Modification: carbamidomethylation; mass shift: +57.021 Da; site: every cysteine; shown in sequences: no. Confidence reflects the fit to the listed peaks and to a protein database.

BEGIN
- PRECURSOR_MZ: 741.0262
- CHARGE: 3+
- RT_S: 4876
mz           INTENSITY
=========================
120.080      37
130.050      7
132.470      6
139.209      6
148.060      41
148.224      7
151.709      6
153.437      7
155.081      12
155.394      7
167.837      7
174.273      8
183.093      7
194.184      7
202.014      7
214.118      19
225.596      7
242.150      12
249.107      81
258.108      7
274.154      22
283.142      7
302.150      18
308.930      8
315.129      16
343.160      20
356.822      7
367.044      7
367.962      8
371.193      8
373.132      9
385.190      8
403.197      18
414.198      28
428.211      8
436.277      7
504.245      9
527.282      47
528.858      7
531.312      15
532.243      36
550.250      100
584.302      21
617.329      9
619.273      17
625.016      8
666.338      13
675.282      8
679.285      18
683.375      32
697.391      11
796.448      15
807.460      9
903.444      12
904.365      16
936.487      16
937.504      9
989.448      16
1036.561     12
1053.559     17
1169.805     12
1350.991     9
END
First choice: VNEAIGVLQEFVDQEPGFTE
Reliability: 99%
Also possible: none close
Modifications: none
Chemical formula: C99H149N23O35
Calculated mass: 2220.0586 Da
Share of listed intensity explained: 67%
Backbone bonds with an ion: 12 of 19
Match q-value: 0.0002
Taxon: Schizosaccharomyces pombe
Observed mass: 2220.057 Da
Stretches of unproven order: V1-N2, Q9-E10, F11-Q14, P16-F18
Peaks accounted for: y1 at 148.06 | y2 at 249.11 | y5 at 550.25 | y6 at 679.29 | b2 at 214.12 | b3 at 343.16 | b4 at 414.20 | b5 at 527.28 | b6 at 584.30 | b7 at 683.38 | b8 at 796.45 | b10 at 1053.56 | y1-H2O at 130.05 | y5-H2O at 532.24 | y8-H2O at 904.37 | b7-NH3 at 666.34 | int(PG) at 155.08 | int(LQ) at 242.15 | int(QE) at 258.11 | int(PGF) at 302.15 | int(NEA) at 315.13 | int(LQE) at 371.19 | int(DQE) at 373.13 | int(PGFT) at 403.20 | int(NEAI) at 428.21 | int(QEFV) at 504.25 | immonium F at 120.08

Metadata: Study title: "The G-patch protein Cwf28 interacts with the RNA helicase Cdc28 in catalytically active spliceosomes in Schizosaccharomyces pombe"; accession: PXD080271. Derived from Schizosaccharomyces pombe. The sample: strain: h- cwf28-TAP::KanMX4; genotype: Cwf28 C-terminally TAP-tagged; material: tandem affinity purification eluate from cells; treatment: bait: Cwf28-TAP; medium: YE + 5S, 32 °C; extract: tandem affinity purification, tryptic digest. enzyme=trypsin. Mass spectrometer: LTQ Orbitrap Elite. Fragmentation method: HCD.